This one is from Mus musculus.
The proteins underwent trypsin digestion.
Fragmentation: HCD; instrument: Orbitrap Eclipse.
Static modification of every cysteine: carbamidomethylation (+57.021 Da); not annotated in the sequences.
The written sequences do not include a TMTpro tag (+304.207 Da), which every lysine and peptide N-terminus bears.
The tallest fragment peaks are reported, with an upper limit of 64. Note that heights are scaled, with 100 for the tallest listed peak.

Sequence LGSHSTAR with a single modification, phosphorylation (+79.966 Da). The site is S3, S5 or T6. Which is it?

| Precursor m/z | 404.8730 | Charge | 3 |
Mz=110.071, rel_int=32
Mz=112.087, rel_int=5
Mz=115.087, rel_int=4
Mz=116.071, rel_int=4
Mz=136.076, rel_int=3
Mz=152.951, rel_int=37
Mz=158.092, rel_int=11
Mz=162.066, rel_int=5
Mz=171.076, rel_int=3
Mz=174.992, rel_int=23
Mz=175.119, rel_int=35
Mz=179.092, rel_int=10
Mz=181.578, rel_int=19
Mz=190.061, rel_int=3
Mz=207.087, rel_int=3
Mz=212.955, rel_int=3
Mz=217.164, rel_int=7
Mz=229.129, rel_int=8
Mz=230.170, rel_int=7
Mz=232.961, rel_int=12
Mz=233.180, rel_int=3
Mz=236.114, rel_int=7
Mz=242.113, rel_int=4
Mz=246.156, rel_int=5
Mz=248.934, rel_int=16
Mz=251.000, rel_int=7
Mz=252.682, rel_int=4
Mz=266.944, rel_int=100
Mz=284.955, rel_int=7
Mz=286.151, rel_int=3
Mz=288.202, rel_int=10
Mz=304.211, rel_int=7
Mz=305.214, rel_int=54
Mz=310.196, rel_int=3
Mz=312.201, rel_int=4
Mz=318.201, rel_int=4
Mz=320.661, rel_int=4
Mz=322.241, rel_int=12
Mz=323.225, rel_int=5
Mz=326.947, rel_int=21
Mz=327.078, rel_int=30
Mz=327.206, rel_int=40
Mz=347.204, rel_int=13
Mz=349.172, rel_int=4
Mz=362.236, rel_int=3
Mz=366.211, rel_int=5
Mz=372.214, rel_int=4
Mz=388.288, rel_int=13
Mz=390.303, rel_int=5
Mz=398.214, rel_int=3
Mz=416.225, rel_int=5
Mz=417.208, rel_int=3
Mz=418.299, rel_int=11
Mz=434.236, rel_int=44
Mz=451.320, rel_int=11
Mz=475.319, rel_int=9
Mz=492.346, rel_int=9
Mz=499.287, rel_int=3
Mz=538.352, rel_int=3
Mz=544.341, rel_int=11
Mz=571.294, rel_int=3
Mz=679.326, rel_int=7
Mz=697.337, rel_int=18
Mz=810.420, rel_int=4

The modification must be on S3, not on S5, to fit y5^2+ at 286.151, y4 at 434.236 and y5 at 571.294. Checked against y5^2+ at 286.151, y3 at 347.204 and y4 at 434.236: S3 fits, no fit for T6. The modification is on S3: LGS[+79.9663]HSTAR.

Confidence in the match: 99%
Marked peaks: 305.214 is cleaved tag, 434.236 is y4, 175.119 is y1, 110.071 is Imm-H, 697.337 is y7-H3PO4, 347.204 is y3, 418.299 is b1, 544.341 is b3-H3PO4, 158.092 is y1-NH3, 475.319 is b2, 229.129 is y2-NH3, 246.156 is y2, 416.225 is y4-H2O, 112.087 is Imm-R-NH3, 390.303 is a1, 372.214 is precursor-H3PO4^3+, 349.172 is y7-H3PO4^2+, 320.661 is y6-H3PO4^2+, 286.151 is y5^2+, 417.208 is y4-NH3, 571.294 is y5